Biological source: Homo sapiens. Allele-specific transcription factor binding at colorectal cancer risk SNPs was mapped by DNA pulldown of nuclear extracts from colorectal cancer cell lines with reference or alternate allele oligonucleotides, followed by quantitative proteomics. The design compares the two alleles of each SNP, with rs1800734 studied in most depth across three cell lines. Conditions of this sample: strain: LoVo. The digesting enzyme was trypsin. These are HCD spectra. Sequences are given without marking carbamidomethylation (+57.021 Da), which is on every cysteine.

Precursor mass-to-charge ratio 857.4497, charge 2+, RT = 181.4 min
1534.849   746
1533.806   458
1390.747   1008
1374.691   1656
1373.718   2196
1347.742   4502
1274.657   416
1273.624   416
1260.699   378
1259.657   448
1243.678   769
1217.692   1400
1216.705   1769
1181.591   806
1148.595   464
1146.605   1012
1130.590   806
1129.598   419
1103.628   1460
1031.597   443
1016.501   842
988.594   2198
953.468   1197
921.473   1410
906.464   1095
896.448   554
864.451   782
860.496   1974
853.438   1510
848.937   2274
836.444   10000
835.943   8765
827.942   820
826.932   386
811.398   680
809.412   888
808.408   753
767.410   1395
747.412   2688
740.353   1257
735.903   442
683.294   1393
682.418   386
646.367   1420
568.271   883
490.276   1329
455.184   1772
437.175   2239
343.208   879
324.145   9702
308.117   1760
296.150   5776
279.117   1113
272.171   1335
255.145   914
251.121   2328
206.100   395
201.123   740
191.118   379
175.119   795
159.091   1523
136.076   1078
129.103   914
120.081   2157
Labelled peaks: 175.119 y1, 272.171 y2, 343.208 y3, 490.276 y4, 646.367 y6, 747.412 y7, 860.496 y8, 1031.597 y9, 1390.747 y12, 324.145 b2, 455.184 b3, 568.271 b4, 683.294 b5, 255.145 y2-17, 1129.598 y10-17, 1373.718 y12-17, 437.175 b3-18, 296.150 a2, 848.937 precursor-17(2+), 120.081 imm F, 159.091 imm W
Sequence: HWMLDK[+43.0058]LTGVFAPR
Confidence: secure, 98%
Could also be: none close
Chemical formula: C79H120N22O19S; Theoretical neutral mass: 1712.8821 Da; Mass error: +1.6 ppm